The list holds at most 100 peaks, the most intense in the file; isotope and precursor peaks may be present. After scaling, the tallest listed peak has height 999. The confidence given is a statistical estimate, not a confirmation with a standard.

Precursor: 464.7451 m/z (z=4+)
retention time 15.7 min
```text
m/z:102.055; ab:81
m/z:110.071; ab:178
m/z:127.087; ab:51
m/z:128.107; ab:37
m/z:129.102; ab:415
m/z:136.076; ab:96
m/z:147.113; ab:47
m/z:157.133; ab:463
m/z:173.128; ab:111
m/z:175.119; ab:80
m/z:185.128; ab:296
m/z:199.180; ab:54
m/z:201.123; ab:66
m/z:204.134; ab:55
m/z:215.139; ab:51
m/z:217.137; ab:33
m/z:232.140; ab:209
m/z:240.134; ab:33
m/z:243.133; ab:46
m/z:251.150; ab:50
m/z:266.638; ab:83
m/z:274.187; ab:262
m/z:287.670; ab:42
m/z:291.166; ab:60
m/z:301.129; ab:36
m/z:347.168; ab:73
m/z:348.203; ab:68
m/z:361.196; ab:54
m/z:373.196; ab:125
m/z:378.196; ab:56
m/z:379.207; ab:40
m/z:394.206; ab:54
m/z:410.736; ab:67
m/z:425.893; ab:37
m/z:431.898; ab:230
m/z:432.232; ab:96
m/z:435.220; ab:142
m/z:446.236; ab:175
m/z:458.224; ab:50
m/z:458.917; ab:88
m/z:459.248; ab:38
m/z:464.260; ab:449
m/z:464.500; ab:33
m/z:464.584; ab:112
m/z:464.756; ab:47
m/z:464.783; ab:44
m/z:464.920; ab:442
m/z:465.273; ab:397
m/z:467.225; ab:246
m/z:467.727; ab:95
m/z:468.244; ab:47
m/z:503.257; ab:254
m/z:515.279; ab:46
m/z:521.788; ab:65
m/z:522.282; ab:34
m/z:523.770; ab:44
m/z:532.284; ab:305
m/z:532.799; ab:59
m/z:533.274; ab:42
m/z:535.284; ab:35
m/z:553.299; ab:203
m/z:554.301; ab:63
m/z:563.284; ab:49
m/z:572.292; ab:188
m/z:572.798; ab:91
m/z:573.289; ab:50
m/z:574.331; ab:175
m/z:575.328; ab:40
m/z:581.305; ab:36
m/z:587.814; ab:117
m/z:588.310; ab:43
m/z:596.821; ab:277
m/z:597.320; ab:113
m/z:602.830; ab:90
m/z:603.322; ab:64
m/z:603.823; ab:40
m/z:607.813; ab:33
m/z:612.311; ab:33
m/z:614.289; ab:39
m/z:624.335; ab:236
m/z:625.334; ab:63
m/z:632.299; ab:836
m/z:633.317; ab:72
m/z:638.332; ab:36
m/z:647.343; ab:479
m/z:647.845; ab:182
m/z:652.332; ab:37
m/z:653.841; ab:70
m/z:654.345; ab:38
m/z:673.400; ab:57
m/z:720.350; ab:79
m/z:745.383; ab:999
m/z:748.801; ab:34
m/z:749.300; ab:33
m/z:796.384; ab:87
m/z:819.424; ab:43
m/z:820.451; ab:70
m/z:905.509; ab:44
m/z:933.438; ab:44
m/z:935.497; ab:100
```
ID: EAIKEAAPLHYTPGSSGK (confidence 99%)
Modifications: none
Calculated mass: 1854.9476 Da
Precursor mass error: +2.0 ppm
Matched intensity: 26%
Cleavages seen: 12 of 17
From protein: Uncharacterized protein (Amuc_1936, B2UNN3)
Protein positions: 101-118
Species: Akkermansia muciniphila
Residues whose order the peaks leave open: E1-A6
Explained peaks: 129.102 -> y1-H2O+, 467.225 -> y9++, 624.335 -> b6-H2O+, 553.299 -> b5-H2O+, 572.292 -> y11++, 110.071 -> H immonium, 435.220 -> y5+, 136.076 -> Y immonium, 467.727 -> y9++ isotope, 572.798 -> y11++ isotope, 796.384 -> y8+, 266.638 -> y6++, 102.055 -> a1+, 633.317 -> y7+, 653.841 -> b12-H2O++, 348.203 -> int(PLH), 521.788 -> b10-H2O++, 603.322 -> b11-H2O++, 625.334 -> b6-H2O+ isotope, 554.301 -> b5-H2O+ isotope, 291.166 -> y3+, 378.196 -> y4+, 204.134 -> y2+, 458.224 -> y9-H2O++, 563.284 -> y11-H2O++, 147.113 -> y1+, 523.770 -> y10++, 933.438 -> y9+, 905.509 -> b9-H2O+, 819.424 -> y16-H2O++, 603.823 -> b11-H2O++ isotope, 654.345 -> b12-H2O++ isotope, 522.282 -> b10-NH3++, 607.813 -> y12++, 612.311 -> int(PLHYT), 240.134 -> int(AAP)
Probably mixed in: VTEKDFVKVDGR [z=3] - 175.119 -> y1+, 201.123 -> b2+, 232.140 -> y2+, 347.168 -> y3+, 446.236 -> y4+, 573.289 -> b5+, 574.331 -> y5+, 673.400 -> y6+, 935.497 -> y8+

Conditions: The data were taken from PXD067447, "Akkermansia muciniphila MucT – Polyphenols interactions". Material from Akkermansia muciniphila ATCC BAA-835 was analysed. Conditions of this sample: strain: MucT (ATCC BAA-835); material: cells; medium: basal medium; treatment: vehicle control; time: 12 h. Digestion protease: trypsin. MS2 spectra: HCD, acquired on Orbitrap Exploris 480.